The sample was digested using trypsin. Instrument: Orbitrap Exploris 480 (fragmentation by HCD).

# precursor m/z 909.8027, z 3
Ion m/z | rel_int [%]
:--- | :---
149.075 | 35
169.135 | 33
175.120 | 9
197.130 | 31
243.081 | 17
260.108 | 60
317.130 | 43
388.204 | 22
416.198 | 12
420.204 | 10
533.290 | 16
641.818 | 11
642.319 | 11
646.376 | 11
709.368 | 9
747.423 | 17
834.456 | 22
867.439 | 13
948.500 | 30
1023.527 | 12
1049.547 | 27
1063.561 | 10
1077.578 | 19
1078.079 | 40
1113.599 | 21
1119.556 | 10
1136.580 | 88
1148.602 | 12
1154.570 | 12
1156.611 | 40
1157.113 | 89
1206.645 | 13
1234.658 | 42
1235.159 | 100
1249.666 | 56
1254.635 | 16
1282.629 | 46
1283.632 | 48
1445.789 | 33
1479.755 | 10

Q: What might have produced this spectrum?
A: MQGVSAPREPTQPVISTNSTILNMR - very strong

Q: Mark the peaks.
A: {"int(PV-CO)": 169.135, "y1": 175.120, "int(PV)": 197.130, "b2-NH3": 243.081, "b2": 260.108, "b3": 317.130, "a4": 388.204, "b4": 416.198, "y3": 420.204, "y4": 533.290, "b12++": 641.818, "b12++ isotope": 642.319, "y5": 646.376, "int(PREPTQ)": 709.368, "y6": 747.423, "y7": 834.456, "y8": 948.500, "y9": 1049.547, "y19++": 1077.578, "y19++ isotope": 1078.079, "y10-NH3": 1119.556, "y10": 1136.580, "b11": 1154.570, "y21++": 1156.611, "y21++ isotope": 1157.113, "y23++": 1234.658, "y23++ isotope": 1235.159, "y11": 1249.666, "a12": 1254.635, "b12": 1282.629, "b12 isotope": 1283.632, "y13": 1445.789}

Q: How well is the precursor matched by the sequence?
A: theoretical_mz=909.8021; error=+0.7 ppm.

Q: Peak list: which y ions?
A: y1, y3, y4, y5, y6, y7, y8, y9, y10, y11, y13, y19, y21 and y23.

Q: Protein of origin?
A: Cyclin-dependent kinase 9 (LOC113505617, A0A7E5WUI6), residues 1 to 25.

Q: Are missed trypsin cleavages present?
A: It contains 1, located after R8.